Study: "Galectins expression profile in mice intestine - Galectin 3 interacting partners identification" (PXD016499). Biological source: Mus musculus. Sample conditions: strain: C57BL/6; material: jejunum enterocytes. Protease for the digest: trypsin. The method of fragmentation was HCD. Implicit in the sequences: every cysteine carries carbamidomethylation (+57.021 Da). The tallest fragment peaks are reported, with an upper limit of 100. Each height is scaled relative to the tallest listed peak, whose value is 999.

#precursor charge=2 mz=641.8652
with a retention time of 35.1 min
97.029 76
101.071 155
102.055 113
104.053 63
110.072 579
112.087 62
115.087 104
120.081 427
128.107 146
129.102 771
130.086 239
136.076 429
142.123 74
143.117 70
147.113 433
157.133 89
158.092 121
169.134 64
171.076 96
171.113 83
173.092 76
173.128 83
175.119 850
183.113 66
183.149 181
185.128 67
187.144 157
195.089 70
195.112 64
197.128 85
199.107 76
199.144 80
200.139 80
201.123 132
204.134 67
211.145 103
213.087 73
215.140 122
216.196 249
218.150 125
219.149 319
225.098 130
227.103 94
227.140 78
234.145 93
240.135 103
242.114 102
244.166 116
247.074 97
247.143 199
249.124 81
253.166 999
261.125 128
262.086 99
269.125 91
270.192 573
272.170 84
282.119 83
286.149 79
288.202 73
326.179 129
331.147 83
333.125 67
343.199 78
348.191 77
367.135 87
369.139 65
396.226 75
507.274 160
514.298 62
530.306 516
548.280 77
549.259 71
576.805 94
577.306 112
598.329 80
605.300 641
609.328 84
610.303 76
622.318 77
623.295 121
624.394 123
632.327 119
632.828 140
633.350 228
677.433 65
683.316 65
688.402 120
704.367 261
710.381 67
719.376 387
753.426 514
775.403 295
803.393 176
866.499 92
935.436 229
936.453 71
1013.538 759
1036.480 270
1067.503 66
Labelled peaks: 175.119 (y1 +R), 530.306 (y4 +LNQ), 803.393 (y7 +SAD), 1013.538 (y9 +PI), 507.274 (y9(2+)), 270.192 (b2 +IR), 753.426 (b7), 866.499 (b8 +L), 158.092 (y1-17), 286.149 (y2-17), 576.805 (y10-17(2+)), 253.166 (b2-17), 633.350 (prec-17(2+)), 101.071 (imm(Q)), 112.087 (imm(R-17)), 577.306 (y10-17(2+) M+1)
Peptide call: IRPISADLNQR
Certainty: secure
Chemical formula: C54H95N19O17 | Matched intensity: 31% | Species: Mus musculus